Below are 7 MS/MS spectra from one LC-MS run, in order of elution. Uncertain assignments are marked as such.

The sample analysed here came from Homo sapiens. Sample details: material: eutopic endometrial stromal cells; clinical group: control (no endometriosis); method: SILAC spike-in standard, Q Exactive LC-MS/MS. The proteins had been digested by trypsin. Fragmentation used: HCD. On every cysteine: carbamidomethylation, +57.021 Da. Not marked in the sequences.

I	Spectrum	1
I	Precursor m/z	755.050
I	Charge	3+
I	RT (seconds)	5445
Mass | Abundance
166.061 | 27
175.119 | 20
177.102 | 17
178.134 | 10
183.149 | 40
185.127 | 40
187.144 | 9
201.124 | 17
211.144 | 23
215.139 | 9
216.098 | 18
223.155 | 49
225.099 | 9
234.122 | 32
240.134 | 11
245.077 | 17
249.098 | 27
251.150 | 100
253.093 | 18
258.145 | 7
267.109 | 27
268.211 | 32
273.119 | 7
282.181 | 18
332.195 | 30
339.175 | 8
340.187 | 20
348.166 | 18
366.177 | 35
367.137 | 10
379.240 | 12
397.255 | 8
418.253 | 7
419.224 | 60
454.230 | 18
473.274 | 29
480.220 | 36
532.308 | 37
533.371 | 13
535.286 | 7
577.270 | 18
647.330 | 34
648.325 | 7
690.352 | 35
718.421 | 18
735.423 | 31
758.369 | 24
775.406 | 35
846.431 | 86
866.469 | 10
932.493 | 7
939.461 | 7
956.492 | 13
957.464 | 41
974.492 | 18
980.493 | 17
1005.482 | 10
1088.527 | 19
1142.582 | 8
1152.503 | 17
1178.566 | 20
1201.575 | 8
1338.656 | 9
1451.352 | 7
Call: KSEKPLENGTGFQAQDISGQK via the M+1 peak
Conf.: 75%
Also possible: KSEKPLEN(+0.98)GTGFQAQDISGQK 15%
Peak identities (best match): 332.195: y3 | 419.224: y4 | 532.308: y5 | 647.330: y6 | 775.406: y7 | 846.431: y8 | 974.492: y9 | 1178.566: y11 | 473.274: b4 | 258.145: y2-NH3 | 758.369: y7-NH3 | 956.492: y9-H2O | 957.464: y9-NH3 | 216.098: int GTG | 273.119: int NGT | 340.187: int PLE | 454.230: int PLEN

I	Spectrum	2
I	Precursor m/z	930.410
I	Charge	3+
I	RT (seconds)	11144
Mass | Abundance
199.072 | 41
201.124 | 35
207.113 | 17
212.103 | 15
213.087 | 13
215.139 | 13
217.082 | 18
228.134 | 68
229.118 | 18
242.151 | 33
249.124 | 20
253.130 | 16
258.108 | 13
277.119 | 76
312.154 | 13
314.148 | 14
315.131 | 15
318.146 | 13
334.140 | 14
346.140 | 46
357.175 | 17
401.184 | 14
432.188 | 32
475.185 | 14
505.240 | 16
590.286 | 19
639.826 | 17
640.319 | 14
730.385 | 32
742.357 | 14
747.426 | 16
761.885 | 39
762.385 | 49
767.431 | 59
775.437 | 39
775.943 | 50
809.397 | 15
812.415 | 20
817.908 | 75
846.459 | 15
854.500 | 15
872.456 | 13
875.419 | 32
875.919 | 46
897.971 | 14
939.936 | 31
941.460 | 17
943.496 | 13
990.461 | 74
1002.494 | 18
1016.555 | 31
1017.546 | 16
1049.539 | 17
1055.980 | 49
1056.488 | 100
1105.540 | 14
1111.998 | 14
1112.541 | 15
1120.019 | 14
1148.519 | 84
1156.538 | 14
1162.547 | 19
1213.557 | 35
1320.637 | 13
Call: ESFEGQMTEDNIEVGICNEAGFRR via the M+1 peak
Conf.: 90%
Backbone bonds with an ion: 11 of 23
Peak identities: 505.240: y8++ | 590.286: y10++ | 639.826: y11++ | 817.908: y14++ | 875.419: y15++ | 939.936: y16++ | 990.461: y17++ | 1055.980: y18++ | 1120.019: y19++ | 1148.519: y20++ | 217.082: b2 | 1105.540: y9-NH3 | 1162.547: y10-NH3 | 809.397: y14-NH3++ | 199.072: b2-H2O | 346.140: b3-H2O | 475.185: b4-H2O | 258.108: int EAG | 315.131: int EGQ | 334.140: int FEG | 357.175: int NIE | 875.919: y15++ 13C | 1056.488: y18++ 13C

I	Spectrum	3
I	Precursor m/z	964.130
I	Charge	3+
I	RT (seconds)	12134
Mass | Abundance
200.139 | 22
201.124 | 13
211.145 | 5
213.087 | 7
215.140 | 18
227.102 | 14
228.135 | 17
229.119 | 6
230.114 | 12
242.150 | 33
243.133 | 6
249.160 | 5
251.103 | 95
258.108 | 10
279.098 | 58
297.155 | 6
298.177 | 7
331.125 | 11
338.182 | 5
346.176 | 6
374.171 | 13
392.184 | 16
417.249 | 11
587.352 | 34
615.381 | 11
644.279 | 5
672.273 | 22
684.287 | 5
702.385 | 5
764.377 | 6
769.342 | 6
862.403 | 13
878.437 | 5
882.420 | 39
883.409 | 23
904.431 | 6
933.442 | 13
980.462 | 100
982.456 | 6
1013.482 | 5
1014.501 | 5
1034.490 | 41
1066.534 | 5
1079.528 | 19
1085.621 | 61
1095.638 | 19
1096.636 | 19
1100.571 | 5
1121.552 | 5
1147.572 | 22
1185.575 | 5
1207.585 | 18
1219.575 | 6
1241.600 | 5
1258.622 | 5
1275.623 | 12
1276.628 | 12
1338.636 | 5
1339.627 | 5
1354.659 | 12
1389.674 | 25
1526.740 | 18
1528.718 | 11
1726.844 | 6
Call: DYIQESENIASLHNQITACDAVLER via the M+1 peak
Conf.: 85%
Backbone bonds with an ion: 14 of 24
Peak identities: 417.249: y3 | 587.352: y5 | 702.385: y6 | 862.403: y7 | 933.442: y8 | 1034.490: y9 | 1147.572: y10 | 1275.623: y11 | 1389.674: y12 | 1526.740: y13 | 1726.844: y15 | 1185.575: y21++ | 279.098: b2 | 392.184: b3 | 1014.501: b18++ | 1258.622: y11-NH3 | 374.171: b3-H2O | 251.103: a2 | 331.125: int SEN | 338.182: int SLH | 1276.628: y11 13C

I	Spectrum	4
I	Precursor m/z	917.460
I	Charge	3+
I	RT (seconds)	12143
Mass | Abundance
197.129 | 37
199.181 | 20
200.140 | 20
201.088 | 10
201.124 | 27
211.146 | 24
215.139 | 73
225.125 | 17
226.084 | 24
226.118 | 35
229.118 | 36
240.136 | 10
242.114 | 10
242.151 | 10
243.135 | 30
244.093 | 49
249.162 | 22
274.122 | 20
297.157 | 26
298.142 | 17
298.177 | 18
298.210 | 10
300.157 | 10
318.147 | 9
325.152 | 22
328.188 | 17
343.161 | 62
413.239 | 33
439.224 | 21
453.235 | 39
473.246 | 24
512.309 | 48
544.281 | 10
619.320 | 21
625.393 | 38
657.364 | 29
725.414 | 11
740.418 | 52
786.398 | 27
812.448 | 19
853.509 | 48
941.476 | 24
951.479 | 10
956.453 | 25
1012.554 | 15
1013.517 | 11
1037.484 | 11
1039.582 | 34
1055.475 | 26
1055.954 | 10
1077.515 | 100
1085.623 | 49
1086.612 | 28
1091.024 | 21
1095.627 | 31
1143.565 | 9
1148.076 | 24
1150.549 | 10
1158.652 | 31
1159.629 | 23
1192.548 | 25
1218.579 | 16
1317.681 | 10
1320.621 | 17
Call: QDVLLGQDSGFGLVKDPCYLAGPGSR via the M+1 peak
Conf.: 90%
Backbone bonds with an ion: 10 of 25
Peak identities: 473.246: y5 | 544.281: y6 | 657.364: y7 | 1077.515: y10 | 1192.548: y11 | 1320.621: y12 | 1091.024: y21++ | 244.093: b2 | 343.161: b3 | 956.453: b9 | 786.398: y15-H2O++ | 226.084: b2-H2O | 325.152: b3-H2O | 439.224: b4-NH3 | 226.118: int AGP | 242.114: int PGS | 242.151: int LAG | 328.188: int DVL

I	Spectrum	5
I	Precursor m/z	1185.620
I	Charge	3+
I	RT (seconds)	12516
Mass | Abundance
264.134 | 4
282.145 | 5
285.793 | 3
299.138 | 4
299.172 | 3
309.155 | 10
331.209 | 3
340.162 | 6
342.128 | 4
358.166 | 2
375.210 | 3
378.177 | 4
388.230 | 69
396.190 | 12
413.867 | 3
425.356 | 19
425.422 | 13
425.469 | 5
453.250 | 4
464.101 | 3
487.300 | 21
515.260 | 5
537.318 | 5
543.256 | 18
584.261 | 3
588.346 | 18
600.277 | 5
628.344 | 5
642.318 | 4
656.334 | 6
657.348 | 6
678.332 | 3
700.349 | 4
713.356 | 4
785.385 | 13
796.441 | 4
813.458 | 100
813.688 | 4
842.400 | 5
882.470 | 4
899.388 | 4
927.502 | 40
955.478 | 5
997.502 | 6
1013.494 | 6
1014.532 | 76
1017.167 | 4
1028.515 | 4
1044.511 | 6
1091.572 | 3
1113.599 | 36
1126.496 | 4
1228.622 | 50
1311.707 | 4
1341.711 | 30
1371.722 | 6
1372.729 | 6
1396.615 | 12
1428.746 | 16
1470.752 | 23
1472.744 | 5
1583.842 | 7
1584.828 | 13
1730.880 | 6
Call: LITKPQNLNDAYGPPSNFLEIDVSNPQTVGVGR via the M+1 peak
Conf.: 85%
Backbone bonds with an ion: 14 of 32
Peak identities: 331.209: y3 | 388.230: y4 | 487.300: y5 | 588.346: y6 | 813.458: y8 | 927.502: y9 | 1014.532: y10 | 1113.599: y11 | 1228.622: y12 | 1341.711: y13 | 1470.752: y14 | 1583.842: y15 | 1371.722: b12 | 1428.746: b13 | 997.502: y10-NH3 | 264.134: int PPS-H2O | 282.145: int PPS | 299.138: int PSN | 340.162: int PQN | 396.190: int PPSN | 543.256: int PPSNF | 1372.729: b12 13C

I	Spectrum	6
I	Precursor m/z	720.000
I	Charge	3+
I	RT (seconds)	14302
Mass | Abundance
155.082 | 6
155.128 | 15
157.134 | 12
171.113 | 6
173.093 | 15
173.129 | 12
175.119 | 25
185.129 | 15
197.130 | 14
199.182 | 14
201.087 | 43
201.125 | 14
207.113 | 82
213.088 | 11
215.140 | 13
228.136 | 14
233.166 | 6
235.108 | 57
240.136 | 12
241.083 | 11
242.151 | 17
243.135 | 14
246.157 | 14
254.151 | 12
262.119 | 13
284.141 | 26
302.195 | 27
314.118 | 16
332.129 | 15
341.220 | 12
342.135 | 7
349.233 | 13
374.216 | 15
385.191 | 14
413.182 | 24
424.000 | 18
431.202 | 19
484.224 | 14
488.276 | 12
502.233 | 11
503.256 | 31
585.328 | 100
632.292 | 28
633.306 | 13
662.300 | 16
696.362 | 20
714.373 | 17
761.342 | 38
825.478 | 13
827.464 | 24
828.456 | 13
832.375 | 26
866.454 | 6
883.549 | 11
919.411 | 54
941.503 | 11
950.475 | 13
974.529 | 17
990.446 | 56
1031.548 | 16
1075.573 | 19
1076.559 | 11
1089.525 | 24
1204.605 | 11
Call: EAMVAFFNSAVASAEEEQAR via the M+1 peak
Conf.: 55%
Also possible: EAMVAFFN(+0.98)SAVASAEEEQAR 30%
Peak identities (best match): 175.119: y1 | 246.157: y2 | 374.216: y3 | 503.256: y4 | 632.292: y5 | 761.342: y6 | 832.375: y7 | 919.411: y8 | 990.446: y9 | 1089.525: y10 | 201.087: b2 | 332.129: b3 | 431.202: b4 | 502.233: b5 | 314.118: b3-H2O | 413.182: b4-H2O | 484.224: b5-H2O | 173.093: a2 | 242.151: int AVA

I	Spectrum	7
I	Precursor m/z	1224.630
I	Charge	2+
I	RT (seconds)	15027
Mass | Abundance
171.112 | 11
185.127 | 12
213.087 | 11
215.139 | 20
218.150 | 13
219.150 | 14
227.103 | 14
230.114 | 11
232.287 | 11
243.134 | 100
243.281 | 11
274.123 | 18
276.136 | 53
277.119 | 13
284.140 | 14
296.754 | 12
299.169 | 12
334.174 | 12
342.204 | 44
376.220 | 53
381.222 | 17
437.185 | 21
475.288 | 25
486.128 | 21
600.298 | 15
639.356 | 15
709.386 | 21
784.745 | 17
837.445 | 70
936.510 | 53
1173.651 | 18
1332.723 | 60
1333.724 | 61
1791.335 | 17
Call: ELVFQ(+0.98)TGPENPWLVQAYVSAAK
Conf.: 40%
Also possible: ELVFQTGPENPWLVQAYVSAAK via the M+1 peak 35%; ELVFQTGPEN(+0.98)PWLVQAYVSAAK 10%
Peak identities (best match): 218.150: y2 | 376.220: y4 | 475.288: y5 | 709.386: y7 | 837.445: y8 | 936.510: y9 | 1332.723: y12 | 243.134: b2 | 342.204: b3 | 600.298: b5-H2O | 215.139: a2 | 227.103: int PE | 230.114: int SAA | 277.119: int FQ(+0.98) | 284.140: int PW | 299.169: int VQA | 334.174: int AYV | 1333.724: y12 13C